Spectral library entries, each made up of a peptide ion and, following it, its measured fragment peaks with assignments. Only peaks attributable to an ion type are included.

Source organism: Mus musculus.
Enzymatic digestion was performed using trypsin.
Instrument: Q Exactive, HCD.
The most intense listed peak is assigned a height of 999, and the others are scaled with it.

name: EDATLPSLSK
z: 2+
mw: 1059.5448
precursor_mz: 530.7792
peak      Peak m/z  Relative  ion
---------------------------------------
1         74.06     47        immonium T
2         84.04     88        immonium E-H2O
3         84.08     72        immonium K-NH3
4         86.10     999       immonium L/I
5         102.06    97        a1+
6         129.10    85        y1-H2O+
7         130.09    58        y1-NH3+
8         147.11    105       y1+
9         217.08    72        a2+
10        227.07    95        b2-H2O+
11        234.14    103       y2+
12        245.08    88        b2+
13        280.17    77        internal-LPS-H2O
14        298.10    57        b3-H2O+
15        298.18    28        internal-LPS
16        347.23    60        y3+
17        385.21    55        internal-PSLS
18        399.15    149       b4-H2O+
19        434.26    57        y4+
20        644.40    161       y6+
21        745.45    80        y7+
22        816.48    74        y8+
Chance of being right: 0.99

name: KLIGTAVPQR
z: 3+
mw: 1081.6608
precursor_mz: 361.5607
peak      Peak m/z  Relative  ion
---------------------------------------
1         84.04     46        immonium Q-NH3
2         84.08     245       immonium K-NH3
3         86.10     131       immonium L/I
4         112.09    12        immonium R-NH3
5         158.09    38        y1-NH3+
6         175.12    351       y1+
7         192.11    11        y3-NH3++
8         197.13    39        internal-VP
9         200.62    362       y3++
10        214.19    12        a2+
11        226.12    56        internal-PQ
12        283.69    11        b6-H2O++
13        286.15    34        y2-NH3+
14        303.18    92        y2+
15        325.19    34        internal-VPQ
16        337.26    20        b3-H2O+
17        343.20    84        internal-IGTA
18        355.27    21        b3+
19        382.22    29        y3-H2O+
20        383.20    75        y3-NH3+
21        400.23    999       y3+
22        495.33    65        b5-H2O+
23        499.29    37        y4+
24        513.34    48        b5+
25        556.38    56        a6+
26        566.37    106       b6-H2O+
27        584.38    286       b6+
Chance of being right: 0.99

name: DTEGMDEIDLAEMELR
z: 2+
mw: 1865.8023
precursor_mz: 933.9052
peak      Peak m/z  Relative  ion
---------------------------------------
1         175.12    70        y1+
2         189.09    149       a2+
3         199.07    308       b2-H2O+
4         217.08    169       b2+
5         245.08    69        internal-DE
6         288.20    214       y2+
7         328.11    127       b3-H2O+
8         385.14    179       b4-H2O+
9         403.15    228       b4+
10        417.25    89        y3+
11        433.14    126       internal-EGMD
12        534.18    61        b5+
13        548.28    193       y4+
14        649.21    50        b6+
15        677.33    247       y5+
16        748.36    449       y6+
17        778.25    57        b7+
18        861.45    392       y7+
19        925.40    50        prec-NH3++
20        976.47    999       y8+
21        1089.56   499       y9+
22        1218.60   317       y10+
23        1333.62   734       y11+
24        1464.67   167       y12+
25        1521.68   359       y13+
Chance of being right: 0.99

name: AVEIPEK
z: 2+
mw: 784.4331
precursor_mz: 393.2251
peak      Peak m/z  Relative  ion
---------------------------------------
1         70.07     39        immonium P
2         72.08     468       immonium V
3         84.08     43        immonium K-NH3
4         129.10    54        y1-H2O+
5         130.09    43        y1-NH3+
6         143.12    999       a2+
7         147.11    146       y1+
8         171.11    238       b2+
9         227.10    66        internal-PE
10        373.21    776       y3+
11        486.29    44        y4+
12        597.33    45        y5-H2O+
13        615.33    118       y5+
Chance of being right: 0.95